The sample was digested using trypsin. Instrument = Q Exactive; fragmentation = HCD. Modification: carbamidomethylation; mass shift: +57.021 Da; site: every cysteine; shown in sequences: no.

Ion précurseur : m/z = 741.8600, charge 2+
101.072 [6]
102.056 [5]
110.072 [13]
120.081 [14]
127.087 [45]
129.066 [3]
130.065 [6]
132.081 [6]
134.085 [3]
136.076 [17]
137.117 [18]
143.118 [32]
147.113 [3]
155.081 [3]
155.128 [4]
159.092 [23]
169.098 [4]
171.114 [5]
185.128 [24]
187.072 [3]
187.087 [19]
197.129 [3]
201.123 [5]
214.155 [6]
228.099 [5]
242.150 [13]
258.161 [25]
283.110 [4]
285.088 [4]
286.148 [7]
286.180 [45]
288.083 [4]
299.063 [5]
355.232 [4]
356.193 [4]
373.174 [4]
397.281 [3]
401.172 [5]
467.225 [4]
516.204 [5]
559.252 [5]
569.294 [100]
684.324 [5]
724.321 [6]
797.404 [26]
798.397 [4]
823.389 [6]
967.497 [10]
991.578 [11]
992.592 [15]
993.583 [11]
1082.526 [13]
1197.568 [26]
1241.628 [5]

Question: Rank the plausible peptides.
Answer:
- VWDDGIIDPADTR(+10) (very high, 99%)

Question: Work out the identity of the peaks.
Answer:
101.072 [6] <unknown>
102.056 [5] <unknown>
110.072 [13] <unknown>
120.081 [14] <unknown>
127.087 [45] <unknown>
129.066 [3] <unknown>
130.065 [6] <unknown>
132.081 [6] <unknown>
134.085 [3] <unknown>
136.076 [17] <unknown>
137.117 [18] <unknown>
143.118 [32] <internal GI-CO>
147.113 [3] <unknown>
155.081 [3] <unknown>
155.128 [4] <unknown>
159.092 [23] <Imm-W>
169.098 [4] <internal PA>
171.114 [5] <internal GI>
185.128 [24] <y_1>
187.072 [3] <internal AD>
187.087 [19] <unknown>
197.129 [3] <unknown>
201.123 [5] <unknown>
214.155 [6] <unknown>
228.099 [5] <unknown>
242.150 [13] <unknown>
258.161 [25] <a_2>
283.110 [4] <unknown>
285.088 [4] <unknown>
286.148 [7] <unknown>
286.180 [45] <y_2>
288.083 [4] <internal DDG>
299.063 [5] <unknown>
355.232 [4] <unknown>
356.193 [4] <unknown>
373.174 [4] <unknown>
397.281 [3] <unknown>
401.172 [5] <unknown>
467.225 [4] <unknown>
516.204 [5] <b_4>
559.252 [5] <unknown>
569.294 [100] <y_5>
684.324 [5] <y_6>
724.321 [6] <unknown>
797.404 [26] <y_7>
798.397 [4] <unknown>
823.389 [6] <unknown>
967.497 [10] <y_9>
991.578 [11] <unknown>
992.592 [15] <unknown>
993.583 [11] <unknown>
1082.526 [13] <b_10>
1197.568 [26] <y_11>
1241.628 [5] <unknown>

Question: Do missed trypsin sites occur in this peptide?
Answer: None.

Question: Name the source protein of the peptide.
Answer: Methylcrotonoyl-CoA carboxylase beta chain, mitochondrial (MCCC2, Q9HCC0, Homo sapiens), residues 526 to 538.